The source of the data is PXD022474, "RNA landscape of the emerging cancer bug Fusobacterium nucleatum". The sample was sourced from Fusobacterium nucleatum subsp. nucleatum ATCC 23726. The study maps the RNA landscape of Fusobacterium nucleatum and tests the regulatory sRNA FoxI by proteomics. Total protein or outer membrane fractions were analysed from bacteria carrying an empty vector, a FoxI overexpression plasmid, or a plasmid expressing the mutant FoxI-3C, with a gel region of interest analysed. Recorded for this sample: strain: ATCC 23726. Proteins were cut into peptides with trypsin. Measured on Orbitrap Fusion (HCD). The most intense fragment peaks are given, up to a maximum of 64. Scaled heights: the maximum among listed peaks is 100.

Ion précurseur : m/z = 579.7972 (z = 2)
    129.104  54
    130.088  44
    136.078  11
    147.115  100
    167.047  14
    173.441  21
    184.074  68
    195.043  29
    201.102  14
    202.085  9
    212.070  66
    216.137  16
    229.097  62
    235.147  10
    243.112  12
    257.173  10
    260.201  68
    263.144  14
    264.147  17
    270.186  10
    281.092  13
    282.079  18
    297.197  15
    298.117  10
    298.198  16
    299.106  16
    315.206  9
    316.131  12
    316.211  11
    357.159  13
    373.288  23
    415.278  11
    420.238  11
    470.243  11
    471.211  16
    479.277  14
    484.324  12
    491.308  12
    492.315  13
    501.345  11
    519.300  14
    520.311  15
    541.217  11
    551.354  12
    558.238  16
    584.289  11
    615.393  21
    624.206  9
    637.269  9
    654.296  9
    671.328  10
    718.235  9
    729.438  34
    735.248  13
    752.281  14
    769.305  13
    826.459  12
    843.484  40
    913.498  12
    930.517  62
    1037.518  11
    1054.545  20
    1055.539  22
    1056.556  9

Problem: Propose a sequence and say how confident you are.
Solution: NNSNNNQIIK
Estimated confidence: secure, 99%
Alternatives: -

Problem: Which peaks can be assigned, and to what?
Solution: y1+ (147.115), y2+ (260.201), y3+ (373.288), y4+ (501.345), y5+ (615.393), y6+ (729.438), y7+ (843.484), y8+ (930.517), b2+ (229.097), b3+ (316.131), y1-H2O+ (129.104), y1-NH3+ (130.088), y4-NH3+ (484.324), y7-NH3+ (826.459), b2-NH3+ (212.070), b3-H2O+ (298.117), b3-NH3+ (299.106), b7-NH3+ (769.305), a2+ (201.102), internal NS-H2O (184.074), internal NS (202.085), internal NQ (243.112), internal NNQ (357.159), internal NNQI (470.243)

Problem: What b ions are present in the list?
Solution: b2 and b3.

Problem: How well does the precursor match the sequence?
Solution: The theoretical m/z is 579.7967, which gives an error of +0.8 ppm.

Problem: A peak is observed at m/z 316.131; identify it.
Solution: The peak at m/z 316.131 is b3+: the first 3 residues (NNS), charge 1+.

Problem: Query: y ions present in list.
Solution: y1, y2, y3, y4, y5, y6, y7 and y8.